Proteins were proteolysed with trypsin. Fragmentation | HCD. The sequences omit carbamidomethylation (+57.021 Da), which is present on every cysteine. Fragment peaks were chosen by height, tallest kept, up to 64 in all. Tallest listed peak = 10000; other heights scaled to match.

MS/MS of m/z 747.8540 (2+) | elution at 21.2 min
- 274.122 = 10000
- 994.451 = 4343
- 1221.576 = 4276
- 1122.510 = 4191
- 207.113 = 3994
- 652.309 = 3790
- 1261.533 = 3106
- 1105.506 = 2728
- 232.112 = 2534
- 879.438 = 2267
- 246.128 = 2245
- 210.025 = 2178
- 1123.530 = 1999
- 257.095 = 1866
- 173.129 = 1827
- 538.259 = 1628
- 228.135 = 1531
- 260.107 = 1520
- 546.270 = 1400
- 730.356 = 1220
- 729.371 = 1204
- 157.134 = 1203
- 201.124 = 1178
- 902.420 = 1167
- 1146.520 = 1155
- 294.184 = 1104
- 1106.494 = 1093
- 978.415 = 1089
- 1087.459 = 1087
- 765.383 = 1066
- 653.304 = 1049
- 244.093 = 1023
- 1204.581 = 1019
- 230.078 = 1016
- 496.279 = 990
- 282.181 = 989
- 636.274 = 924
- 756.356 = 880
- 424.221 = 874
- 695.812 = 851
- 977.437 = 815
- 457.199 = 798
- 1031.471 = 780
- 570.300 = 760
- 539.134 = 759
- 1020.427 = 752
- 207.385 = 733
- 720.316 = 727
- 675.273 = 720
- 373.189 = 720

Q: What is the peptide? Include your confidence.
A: LCVQDNINNNYK
Probability: 0.99
Close rivals: none

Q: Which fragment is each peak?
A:
424.22  y3
538.26  y4
652.31  y5
765.38  y6
879.44  y7
994.45  y8
1122.51  y9
1221.58  y10
274.12  b2
373.19  b3
977.44  y8-NH3
1105.51  y9-NH3
1204.58  y10-NH3
246.13  a2
228.14  internal VQ
230.08  internal DN
232.11  internal CV-CO
244.09  internal QD
260.11  internal CV
457.20  internal VQDN

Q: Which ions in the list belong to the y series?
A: y3, y4, y5, y6, y7, y8, y9 and y10.

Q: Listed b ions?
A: b2 and b3.

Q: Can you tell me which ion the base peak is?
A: That peak, m/z 274.122, is b2: the first 2 residues (LC), charge 1+.

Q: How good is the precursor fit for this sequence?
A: Since the calculated m/z is 747.8539, the error works out to +0.1 ppm.